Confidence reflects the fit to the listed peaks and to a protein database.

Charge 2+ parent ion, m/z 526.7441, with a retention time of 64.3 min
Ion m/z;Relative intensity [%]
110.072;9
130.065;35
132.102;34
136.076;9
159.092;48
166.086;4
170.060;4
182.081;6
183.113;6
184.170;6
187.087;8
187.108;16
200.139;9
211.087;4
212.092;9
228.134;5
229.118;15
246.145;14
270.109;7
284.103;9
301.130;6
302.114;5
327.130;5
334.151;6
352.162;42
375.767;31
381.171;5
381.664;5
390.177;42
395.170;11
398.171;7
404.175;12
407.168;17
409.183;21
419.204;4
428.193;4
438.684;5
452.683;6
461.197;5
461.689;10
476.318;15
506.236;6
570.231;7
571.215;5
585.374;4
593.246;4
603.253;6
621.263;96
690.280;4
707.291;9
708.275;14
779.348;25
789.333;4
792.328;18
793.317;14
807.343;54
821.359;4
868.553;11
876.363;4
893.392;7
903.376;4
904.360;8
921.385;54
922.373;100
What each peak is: immonium H at 110.07; y1 at 132.10; immonium W at 159.09; a2 at 187.11; y2-H2O at 228.13; y2-NH3 at 229.12; y2 at 246.15; internal GPD at 270.11; internal WN at 301.13; internal DW at 302.11; b3-H2O at 334.15; b3 at 352.16; b7-H2O^2 at 395.17; b7^2 at 404.18; internal HGPD at 407.17; b4 at 409.18; b8-NH3^2 at 452.68; b8^2 at 461.20; b5 at 506.24; b6-H2O at 603.25; b6 at 621.26; a7 at 779.35; b7-H2O at 789.33; b7 at 807.34; y7-NH3 at 821.36; a8 at 893.39; b8-H2O at 903.38; b8-NH3 at 904.36; b8 at 921.39
Best candidate: DVHGPDWNL
P(correct): 99%
Mods: none; Monoisotopic mass: 1051.4723 Da; Error: +1.3 ppm; Explained intensity: 56%; Bond coverage: 6 of 8; Protein match: Neuroblast differentiation-associated protein AHNAK (AHNAK, Q09666); Observed mass: 1051.474 Da; Residues whose order the peaks leave open: D1-H3

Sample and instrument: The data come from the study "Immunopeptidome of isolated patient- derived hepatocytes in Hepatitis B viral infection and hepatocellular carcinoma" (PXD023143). Species of origin: Homo sapiens. The sample: extract: HLA-I bound peptides (immunoprecipitation). Protease treatment was omitted before the peptides were measured. Recorded with HCD fragmentation (instrument: Orbitrap Fusion Lumos).